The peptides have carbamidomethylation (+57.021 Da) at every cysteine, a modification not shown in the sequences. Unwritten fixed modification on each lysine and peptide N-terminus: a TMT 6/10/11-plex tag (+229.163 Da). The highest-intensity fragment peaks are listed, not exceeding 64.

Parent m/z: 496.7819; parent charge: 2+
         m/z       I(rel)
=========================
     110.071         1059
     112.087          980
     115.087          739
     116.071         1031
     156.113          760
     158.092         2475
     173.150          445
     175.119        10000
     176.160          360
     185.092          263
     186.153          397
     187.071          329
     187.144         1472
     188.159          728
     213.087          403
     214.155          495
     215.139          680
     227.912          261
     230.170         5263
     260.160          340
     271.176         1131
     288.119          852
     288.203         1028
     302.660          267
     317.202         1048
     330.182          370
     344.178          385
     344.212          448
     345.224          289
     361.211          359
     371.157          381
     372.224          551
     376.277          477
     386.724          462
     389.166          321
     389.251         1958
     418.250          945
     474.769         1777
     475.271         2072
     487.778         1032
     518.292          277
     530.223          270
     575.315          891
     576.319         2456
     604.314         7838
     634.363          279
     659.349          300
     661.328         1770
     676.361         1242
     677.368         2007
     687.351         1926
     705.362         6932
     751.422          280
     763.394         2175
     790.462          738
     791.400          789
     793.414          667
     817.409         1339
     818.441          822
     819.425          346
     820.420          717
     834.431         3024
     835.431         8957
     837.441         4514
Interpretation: STGETIR
Match confidence: near certain, 99%
Mods: only the fixed ones | Calculated monoisotopic mass: 991.5501 Da | Error: -0.9 ppm | Explained intensity: 59% | Bond coverage: 6 of 6 | Protein: T-complex protein 1 subunit alpha (TCP1, P17987) | Residues: 12-18 | Measured neutral mass: 991.549 Da
Fragment annotation:
imm(R-NH3): 112.087
y1-NH3: 158.092
y1: 175.119
int. GE: 187.071
int. TI-CO: 187.144
int. TI: 215.139
tag ion: 230.170
y2-NH3: 271.176
int. TGE: 288.119
y2: 288.203
b1: 317.202
y3-NH3: 372.224
int. TGET: 389.166
y3: 389.251
b2: 418.250
b3: 475.271
precursor-H2O++: 487.778
y4: 518.292
y5: 575.315
a4: 576.319
b4: 604.314
y6: 676.361
a5: 677.368
b5-H2O: 687.351
b5: 705.362
b6: 818.441

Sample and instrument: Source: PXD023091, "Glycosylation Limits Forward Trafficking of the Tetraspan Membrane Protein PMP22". organism=Homo sapiens. Sample details: strain: HEK293; material: cell lysate; treatment: anti-myc co-immunoprecipitation (PMP22 bait); extract: anti-myc immunoprecipitate; method: TMT 6-plex, MudPIT LC-MS/MS. Digest: trypsin. Ions fragmented via HCD.